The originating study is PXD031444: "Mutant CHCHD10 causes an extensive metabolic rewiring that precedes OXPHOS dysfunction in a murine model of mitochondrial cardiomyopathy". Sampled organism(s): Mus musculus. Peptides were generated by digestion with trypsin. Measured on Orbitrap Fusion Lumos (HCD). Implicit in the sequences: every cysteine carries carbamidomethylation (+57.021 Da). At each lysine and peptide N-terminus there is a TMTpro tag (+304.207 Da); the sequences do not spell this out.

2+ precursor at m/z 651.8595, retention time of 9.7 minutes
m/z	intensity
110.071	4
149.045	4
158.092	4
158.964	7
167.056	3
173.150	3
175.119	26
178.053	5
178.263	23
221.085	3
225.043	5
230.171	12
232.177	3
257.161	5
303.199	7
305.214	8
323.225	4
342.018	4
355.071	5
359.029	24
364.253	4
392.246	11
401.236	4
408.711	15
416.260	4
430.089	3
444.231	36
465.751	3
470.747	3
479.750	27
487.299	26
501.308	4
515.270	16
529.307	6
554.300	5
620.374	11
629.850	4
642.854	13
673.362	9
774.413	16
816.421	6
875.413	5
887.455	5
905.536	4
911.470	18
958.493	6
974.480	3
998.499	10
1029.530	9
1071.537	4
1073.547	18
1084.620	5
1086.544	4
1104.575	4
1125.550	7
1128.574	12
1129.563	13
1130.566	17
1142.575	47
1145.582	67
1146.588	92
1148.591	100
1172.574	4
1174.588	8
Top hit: SHTGEAAAVR (0.99)
Mods: only the fixed ones | Formula: C48[13C]7H92N16[15N]2O18 | Monoisotopic mass: 1301.7013 Da | Share of listed intensity explained: 33% | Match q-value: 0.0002 | From protein: Bcl-2-like protein 13 (Bcl2l13, P59017) | Residues: 387-396 | Precursor neutral mass: 1301.704 Da
Interpreted peaks:
110.07: imm(H)
158.09: y1-NH3
175.12: y1
257.16: y2-NH3
305.21: whole tag
364.25: a1
392.25: b1
408.71: b5++
416.26: y4
444.23: b6++
470.75: b7-H2O++
479.75: b7++
487.30: y5
501.31: a2
515.27: b8++
529.31: b2
642.85: p-H2O++
673.36: y7
774.41: y8
816.42: b5
887.46: b6
911.47: y9
958.49: b7
1029.53: b8